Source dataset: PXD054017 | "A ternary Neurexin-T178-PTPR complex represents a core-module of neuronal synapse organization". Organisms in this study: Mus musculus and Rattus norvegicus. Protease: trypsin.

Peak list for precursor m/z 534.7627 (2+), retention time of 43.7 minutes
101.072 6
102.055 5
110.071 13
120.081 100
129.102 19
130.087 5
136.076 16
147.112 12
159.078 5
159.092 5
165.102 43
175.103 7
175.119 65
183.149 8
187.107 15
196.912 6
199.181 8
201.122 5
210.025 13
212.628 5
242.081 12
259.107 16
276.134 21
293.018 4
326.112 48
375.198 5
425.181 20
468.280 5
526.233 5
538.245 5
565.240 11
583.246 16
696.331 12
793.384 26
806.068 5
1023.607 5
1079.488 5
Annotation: 101.072 -> immonium Q | 120.081 -> immonium F | 159.078 -> internal-GT | 175.119 -> y1 | 201.122 -> internal-TV | 259.107 -> b2-17 | 276.134 -> b2 | 326.112 -> y2 | 425.181 -> y3 | 468.280 -> internal-PLGTV | 526.233 -> y4 | 565.240 -> y5-18 | 583.246 -> y5 | 696.331 -> y6 | 793.384 -> y7
Proposed peptide: FQPLGTVC[Trioxidation]R
ID confidence: 90%
Alternatives: none found
PTMs: trioxidation on C8
Chemical formula: C45H73N13O15S
Monoisotopic mass: 1067.5070 Da
Precursor mass error: +3.6 ppm
Share of listed intensity explained: 62%
Cleavages seen: 7 of 8
Measured neutral mass: 1067.511 Da